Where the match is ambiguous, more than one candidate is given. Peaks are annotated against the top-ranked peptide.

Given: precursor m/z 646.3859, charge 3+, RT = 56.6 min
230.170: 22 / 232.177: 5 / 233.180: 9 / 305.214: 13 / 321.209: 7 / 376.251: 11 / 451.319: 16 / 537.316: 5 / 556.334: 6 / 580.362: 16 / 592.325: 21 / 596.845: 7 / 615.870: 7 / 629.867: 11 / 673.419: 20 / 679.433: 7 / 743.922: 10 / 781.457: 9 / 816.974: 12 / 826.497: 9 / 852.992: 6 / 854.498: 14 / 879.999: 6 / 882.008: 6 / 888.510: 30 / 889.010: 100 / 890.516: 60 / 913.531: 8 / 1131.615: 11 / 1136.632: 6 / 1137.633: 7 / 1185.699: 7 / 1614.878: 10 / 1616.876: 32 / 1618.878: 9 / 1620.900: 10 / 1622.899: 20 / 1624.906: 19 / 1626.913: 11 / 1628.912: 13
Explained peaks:
451.319: y1 +K[+304.2071]
580.362: y2 +E
679.433: y3 +V
826.497: y4 +F
913.531: y5 +S
673.419: y6^2+ +K[+304.2071]
781.457: y8^2+ +TD
376.251: b1 +[+304.2071]-A
592.325: b3 +TD
556.334: b5^2+ +K[+304.2071]S
629.867: b6^2+ +F
743.922: b8^2+ +VE
305.214: tag ion
Possible peptides:
1) [+304.2071]-ATDK[+304.2071]SFVEK[+304.2071]: almost certain, 99%
Modifications: a TMTpro tag on the N-terminus, a TMTpro tag on K4 and a TMTpro tag on K9 | Theoretical neutral mass: 1936.1451 Da | Bonds covered: 7 of 8 | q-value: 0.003

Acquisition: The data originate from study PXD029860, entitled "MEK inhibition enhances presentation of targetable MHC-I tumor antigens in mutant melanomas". Sampled organism(s): Homo sapiens. Sample conditions: strain: SK-MEL-5; material: melanoma cells. Cleaved with trypsin. Acquired on Orbitrap Exploris 480 with HCD.